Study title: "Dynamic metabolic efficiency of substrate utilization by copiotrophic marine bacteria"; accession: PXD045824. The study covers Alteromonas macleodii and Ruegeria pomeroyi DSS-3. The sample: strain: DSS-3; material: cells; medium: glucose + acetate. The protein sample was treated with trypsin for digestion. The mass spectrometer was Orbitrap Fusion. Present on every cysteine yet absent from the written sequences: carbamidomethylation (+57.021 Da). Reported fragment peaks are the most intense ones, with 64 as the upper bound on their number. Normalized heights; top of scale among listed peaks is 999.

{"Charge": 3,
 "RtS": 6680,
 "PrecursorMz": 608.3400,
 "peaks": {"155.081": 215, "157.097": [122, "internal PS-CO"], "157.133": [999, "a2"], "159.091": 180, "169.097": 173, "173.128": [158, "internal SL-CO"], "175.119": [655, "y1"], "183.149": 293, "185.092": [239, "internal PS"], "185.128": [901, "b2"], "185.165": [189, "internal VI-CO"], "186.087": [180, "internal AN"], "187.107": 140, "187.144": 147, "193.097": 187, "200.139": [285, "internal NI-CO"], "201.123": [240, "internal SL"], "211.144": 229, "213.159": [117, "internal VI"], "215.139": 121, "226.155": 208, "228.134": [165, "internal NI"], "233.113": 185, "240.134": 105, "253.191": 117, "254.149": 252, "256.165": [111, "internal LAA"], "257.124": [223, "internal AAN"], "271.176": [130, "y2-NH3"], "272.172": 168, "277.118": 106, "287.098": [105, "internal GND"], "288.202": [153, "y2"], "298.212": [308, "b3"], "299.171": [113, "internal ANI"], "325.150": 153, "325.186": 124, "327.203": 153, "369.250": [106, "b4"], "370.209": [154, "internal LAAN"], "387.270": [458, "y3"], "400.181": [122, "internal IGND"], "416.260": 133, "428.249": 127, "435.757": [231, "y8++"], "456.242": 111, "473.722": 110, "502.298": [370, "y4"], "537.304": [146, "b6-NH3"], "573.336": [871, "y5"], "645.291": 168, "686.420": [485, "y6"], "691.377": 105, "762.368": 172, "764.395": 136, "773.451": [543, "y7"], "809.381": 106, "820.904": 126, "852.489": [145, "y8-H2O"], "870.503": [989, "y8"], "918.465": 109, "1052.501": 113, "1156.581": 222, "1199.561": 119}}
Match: ALLAANIGNDPSLADVIR
Match confidence: 99%
Modifications: none; Calculated mass: 1821.9949 Da; Intensity explained: 66%; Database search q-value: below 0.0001; Source protein: TROVE domain protein (SPO0157, Q5LWW2); Order taken from the database: A1-L2, A5-D10